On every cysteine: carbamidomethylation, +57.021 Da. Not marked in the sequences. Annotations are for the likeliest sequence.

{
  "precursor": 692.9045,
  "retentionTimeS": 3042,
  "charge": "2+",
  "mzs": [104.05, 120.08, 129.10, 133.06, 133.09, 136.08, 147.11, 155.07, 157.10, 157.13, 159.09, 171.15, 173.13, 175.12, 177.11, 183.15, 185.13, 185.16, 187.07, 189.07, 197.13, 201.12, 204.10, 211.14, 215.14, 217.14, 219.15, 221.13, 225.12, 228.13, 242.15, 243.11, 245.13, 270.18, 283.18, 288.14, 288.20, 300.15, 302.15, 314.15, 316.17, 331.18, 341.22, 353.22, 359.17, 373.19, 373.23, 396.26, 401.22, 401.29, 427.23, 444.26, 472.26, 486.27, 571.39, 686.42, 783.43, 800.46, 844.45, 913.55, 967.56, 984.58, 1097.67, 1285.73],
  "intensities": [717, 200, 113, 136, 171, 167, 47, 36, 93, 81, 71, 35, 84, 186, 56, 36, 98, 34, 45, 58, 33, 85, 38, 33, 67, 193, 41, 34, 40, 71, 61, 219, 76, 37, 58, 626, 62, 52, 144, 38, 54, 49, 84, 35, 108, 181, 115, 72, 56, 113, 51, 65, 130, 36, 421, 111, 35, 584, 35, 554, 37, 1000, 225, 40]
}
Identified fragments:
ion	m/z
y1+	175.12
y2+	288.20
y3+	401.29
y5+	571.39
y6+	686.42
y7+	800.46
y8+	913.55
y9+	984.58
y10+	1097.67
y12+	1285.73
b2+	157.10
b3+	288.14
b4+	401.22
b5+	472.26
y7-NH3+	783.43
y9-NH3+	967.56
a2+	129.10
a4+	373.23
a5+	444.26
IA-CO internal	157.13
IA internal	185.13
GM internal	189.07
MI-CO internal	217.14
IN internal	228.13
MI internal	245.13
GMI internal	302.15
GMIA internal	373.19
immonium M	104.05
Interpretation: VGMIAINDGILLR
Est. probability: 0.99
Also possible: none found
Molecular formula: C61H109N17O17S; Calculated mass: 1383.7908 Da; Precursor error: +2.6 ppm; Intensity explained: 71%; Cleavages seen: 11 of 12; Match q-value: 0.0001; Order not fixed by the main ion series: G9-I10

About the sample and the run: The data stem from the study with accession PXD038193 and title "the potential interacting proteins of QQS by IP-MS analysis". The sample comes from Arabidopsis thaliana. Sample details: material: anthers; time: flower stage 12-15; genotype: QQS overexpression (35S:QQS-Flag); extract: anti-FLAG immunoprecipitation. Proteins were cut into peptides with trypsin. Spectra were acquired by HCD fragmentation; the instrument was LTQ.